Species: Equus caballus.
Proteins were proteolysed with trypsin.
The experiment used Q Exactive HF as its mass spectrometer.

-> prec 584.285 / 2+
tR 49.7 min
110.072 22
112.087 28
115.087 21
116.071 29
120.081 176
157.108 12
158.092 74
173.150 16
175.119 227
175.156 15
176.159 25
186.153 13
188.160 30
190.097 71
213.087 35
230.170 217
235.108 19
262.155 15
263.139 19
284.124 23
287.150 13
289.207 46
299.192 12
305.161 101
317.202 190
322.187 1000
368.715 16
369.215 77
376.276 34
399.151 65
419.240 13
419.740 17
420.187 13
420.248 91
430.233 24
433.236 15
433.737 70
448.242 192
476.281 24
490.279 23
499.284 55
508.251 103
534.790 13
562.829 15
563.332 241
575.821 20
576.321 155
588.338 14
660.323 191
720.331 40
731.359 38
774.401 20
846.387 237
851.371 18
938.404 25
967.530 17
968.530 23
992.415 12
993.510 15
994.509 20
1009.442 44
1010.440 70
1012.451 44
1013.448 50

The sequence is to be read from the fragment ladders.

Precursor record: m/z 584.285 | charge 2+ | neutral mass 1166.555 Da.

y ions: C-terminus first, starting mass water plus a proton (19.018):
y1 175.119: +156.101 = R
y2 322.187: +147.068 = F
y 508.251: +186.064 = a gap that fits W, or A + D, or E + G (order open)
y 720.331: +212.080 = a gap that fits D + P (order open)
y 851.371: +131.040 = M
From the final y ion to the full peptide (MH+): 316.19 = S with the terminal +229.16

b ions read from the N-terminal end; the starting point is a proton (1.007):
b1 317.202: +316.195 = S with the terminal +229.16
b2 448.242: +131.040 = M
b4 660.323: +212.081 = a gap that fits D + P (order open)
b5 731.359: +71.036 = A
b6 846.387: +115.028 = D
What remains between the final b ion and the whole peptide (MH+, less water)? 303.17 = a gap that fits F + R (order open)

These steps get as far as [TMT6plex]-SM[212.081]ADFR, leaving the gaps open.

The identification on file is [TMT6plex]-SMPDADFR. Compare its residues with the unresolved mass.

212.081 Da is PD, whose residues add up to 212.080.
Total: 1166.559 Da calculated, 1166.555 Da from the precursor.

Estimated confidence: secure, 99%
Ion assignments: y1 (175.119), y2 (322.187), y4 (508.251), y6 (720.331), y7 (851.371), b1 (317.202), b2 (448.242), b4 (660.323), b5 (731.359), b6 (846.387), y1-H2O (157.108), y1-NH3 (158.092), y2-NH3 (305.161), y3-NH3 (420.187), b2-H2O (430.233), a1 (289.207), a2 (420.248), internal PD (213.087), internal PDA (284.124), internal PDAD (399.151), imm(R-NH3) (112.087), imm(F) (120.081), cleaved tag (230.170)